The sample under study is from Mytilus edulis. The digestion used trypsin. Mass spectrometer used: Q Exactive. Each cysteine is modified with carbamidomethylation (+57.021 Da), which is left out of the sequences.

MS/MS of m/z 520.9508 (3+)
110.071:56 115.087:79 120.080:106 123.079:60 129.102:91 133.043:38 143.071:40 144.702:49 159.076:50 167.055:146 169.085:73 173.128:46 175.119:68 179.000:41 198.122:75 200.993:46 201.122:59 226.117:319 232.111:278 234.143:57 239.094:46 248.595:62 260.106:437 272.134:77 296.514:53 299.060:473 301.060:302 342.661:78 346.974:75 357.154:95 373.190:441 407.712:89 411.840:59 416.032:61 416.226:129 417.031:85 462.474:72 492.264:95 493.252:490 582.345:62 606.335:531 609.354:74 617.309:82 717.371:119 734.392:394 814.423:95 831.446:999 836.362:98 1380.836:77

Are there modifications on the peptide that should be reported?
No modification to report.

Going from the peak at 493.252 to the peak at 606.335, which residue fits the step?
Subtraction gives 113.083, which matches the residue mass of leucine or isoleucine (L/I) (113.084).

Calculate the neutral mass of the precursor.
In daltons, 1559.831, from (m/z − 1.00728) × 3.

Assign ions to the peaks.
175.12: y_1 +R
493.25: y_4 +GFN
606.34: y_5 +L
734.39: y_6 +Q
831.45: y_7 +P
416.23: y_7++
260.11: b_2 +CV
373.19: b_3 +L
617.31: b_5 +FP
272.13: y_2-NH3
717.37: y_6-NH3
814.42: y_7-NH3
407.71: y_7-NH3++
133.04: a_1
232.11: a_2
198.12: internal PQ-CO
226.12: internal PQ
120.08: imm. F

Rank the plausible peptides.
1) CVLFPLPQLGFNR, probability 99%

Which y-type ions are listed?
y1, y4, y5, y6 and y7.

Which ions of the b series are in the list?
b2, b3 and b5.